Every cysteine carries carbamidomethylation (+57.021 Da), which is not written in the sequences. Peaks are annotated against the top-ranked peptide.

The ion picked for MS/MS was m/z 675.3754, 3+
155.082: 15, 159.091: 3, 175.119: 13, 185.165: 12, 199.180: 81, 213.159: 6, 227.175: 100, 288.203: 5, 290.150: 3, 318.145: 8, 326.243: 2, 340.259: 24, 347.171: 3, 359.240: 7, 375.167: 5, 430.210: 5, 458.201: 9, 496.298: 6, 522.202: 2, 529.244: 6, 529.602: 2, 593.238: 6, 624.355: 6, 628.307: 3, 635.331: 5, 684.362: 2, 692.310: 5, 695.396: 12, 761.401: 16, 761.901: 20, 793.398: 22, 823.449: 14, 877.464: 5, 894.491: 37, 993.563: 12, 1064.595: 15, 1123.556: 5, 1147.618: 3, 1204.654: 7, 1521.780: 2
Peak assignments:
| m/z | ion |
|---|---|
| 175.12 | y1 |
| 288.20 | y2 |
| 359.24 | y3 |
| 496.30 | y4 |
| 624.36 | y5 |
| 695.40 | y6 |
| 823.45 | y7 |
| 894.49 | y8 |
| 993.56 | y9 |
| 1064.60 | y10 |
| 793.40 | y15^2 |
| 227.18 | b2 |
| 340.26 | b3 |
| 877.46 | y8-NH3 |
| 1204.65 | y12-CH4SO |
| 761.40 | y15-CH4SO^2 |
| 199.18 | a2 |
| 155.08 | int PG |
| 185.17 | int IV-CO |
| 213.16 | int IV |
| 318.15 | int PGY |
| 326.24 | int IIV |
| 375.17 | int PGYG |
| 522.20 | int PGYGM[Oxidation] |
| 593.24 | int PGYGM[Oxidation]A |
| 761.90 | y15-CH4SO^2+i |
Sequences that fit: {"IIIVPGYGM[Oxidation]AVAQAQHALR": "strong, 90%", "IIIVP[Oxidation]GYGMAVAQAQHALR": "very weak, 10%"}
The fragments leave the site open.
Elemental formula: C91H150N26O24S
Monoisotopic mass: 2023.1037 Da
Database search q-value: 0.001

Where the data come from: Conditions of this sample: organism: bioreactor microbial community (Methylocystis, Pseudoxanthomonas, Meiothermus); treatment: methane with selenate as electron acceptor. Proteolytic enzyme: trypsin. For these measurements the instrument was Q Exactive Plus and fragmentation was done by HCD.